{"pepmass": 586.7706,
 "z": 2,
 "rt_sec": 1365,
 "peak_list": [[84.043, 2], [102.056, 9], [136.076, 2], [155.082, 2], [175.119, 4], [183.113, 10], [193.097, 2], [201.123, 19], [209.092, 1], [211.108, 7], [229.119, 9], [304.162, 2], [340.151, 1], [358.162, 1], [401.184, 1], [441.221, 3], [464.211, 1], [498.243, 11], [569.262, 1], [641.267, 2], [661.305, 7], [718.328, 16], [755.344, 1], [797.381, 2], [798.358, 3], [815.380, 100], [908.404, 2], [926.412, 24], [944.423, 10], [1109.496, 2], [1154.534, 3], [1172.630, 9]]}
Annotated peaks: 175.12: y1; 304.16: y2; 441.22: y3; 498.24: y4; 661.31: y5; 718.33: y6; 815.38: y7; 944.42: y8; 229.12: b2; 358.16: b3; 798.36: y7-NH3; 926.41: y8-H2O; 211.11: b2-H2O; 340.15: b3-H2O; 102.06: a1; 201.12: a2; 155.08: internal PG; 641.27: internal PGYGHE; 136.08: Y immonium
Hits:
- EVEPGYGHER 99%
Modifications: none
Mass error: +0.7 ppm
Matched intensity: 86%
Cleavages seen: 8 of 9
Source protein: Adenylate cyclase type 1 (ADCY1, Q08828)
Residues: 453-462
Organism: Homo sapiens
Observed mass: 1171.527 Da

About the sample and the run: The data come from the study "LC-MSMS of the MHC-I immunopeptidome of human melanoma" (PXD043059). The sample comes from Homo sapiens. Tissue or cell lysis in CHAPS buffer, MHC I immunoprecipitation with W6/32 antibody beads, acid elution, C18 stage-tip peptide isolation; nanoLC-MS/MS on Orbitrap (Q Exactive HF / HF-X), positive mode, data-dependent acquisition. Sample preparation did not include digestion with a protease.